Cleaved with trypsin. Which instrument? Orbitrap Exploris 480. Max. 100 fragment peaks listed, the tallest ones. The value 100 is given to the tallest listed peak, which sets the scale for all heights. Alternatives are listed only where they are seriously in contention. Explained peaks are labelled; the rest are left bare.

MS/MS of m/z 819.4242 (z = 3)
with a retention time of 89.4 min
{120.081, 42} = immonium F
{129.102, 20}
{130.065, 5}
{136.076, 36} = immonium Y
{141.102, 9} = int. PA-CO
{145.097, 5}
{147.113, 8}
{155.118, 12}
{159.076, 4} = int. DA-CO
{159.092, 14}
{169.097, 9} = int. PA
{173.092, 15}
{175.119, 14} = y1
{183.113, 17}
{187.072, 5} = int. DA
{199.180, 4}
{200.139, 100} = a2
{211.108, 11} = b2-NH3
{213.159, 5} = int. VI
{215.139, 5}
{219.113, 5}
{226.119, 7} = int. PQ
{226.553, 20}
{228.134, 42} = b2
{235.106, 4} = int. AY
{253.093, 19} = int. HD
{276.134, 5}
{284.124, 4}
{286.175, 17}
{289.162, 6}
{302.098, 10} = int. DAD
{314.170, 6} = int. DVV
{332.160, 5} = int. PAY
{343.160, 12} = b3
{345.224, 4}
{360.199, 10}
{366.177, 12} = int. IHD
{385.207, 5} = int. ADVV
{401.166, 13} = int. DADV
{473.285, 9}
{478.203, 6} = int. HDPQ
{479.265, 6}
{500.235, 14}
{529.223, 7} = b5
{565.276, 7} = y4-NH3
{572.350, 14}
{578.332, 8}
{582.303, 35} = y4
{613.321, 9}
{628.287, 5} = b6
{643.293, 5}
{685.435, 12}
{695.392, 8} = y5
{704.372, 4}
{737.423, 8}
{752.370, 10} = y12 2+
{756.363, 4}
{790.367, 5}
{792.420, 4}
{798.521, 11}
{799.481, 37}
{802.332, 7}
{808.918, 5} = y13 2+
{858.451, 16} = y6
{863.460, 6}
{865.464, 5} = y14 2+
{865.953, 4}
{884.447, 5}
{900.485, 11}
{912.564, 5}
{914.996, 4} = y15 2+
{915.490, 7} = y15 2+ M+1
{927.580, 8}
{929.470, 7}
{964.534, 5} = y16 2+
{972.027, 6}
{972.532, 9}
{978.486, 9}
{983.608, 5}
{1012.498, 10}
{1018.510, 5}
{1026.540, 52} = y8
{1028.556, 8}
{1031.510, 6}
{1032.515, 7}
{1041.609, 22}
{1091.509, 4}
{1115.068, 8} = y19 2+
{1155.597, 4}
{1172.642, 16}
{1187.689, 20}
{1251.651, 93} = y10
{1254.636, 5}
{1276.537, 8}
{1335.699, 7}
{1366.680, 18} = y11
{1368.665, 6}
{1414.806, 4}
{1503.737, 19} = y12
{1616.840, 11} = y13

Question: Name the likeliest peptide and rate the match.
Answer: NLDADVVIIHDPQPAYIPYFR
Probability: 99%
Competing matches: none

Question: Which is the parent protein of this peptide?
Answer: Glycosyltransferase (Ferpe_0502, H9UAU7), residues 115 to 135.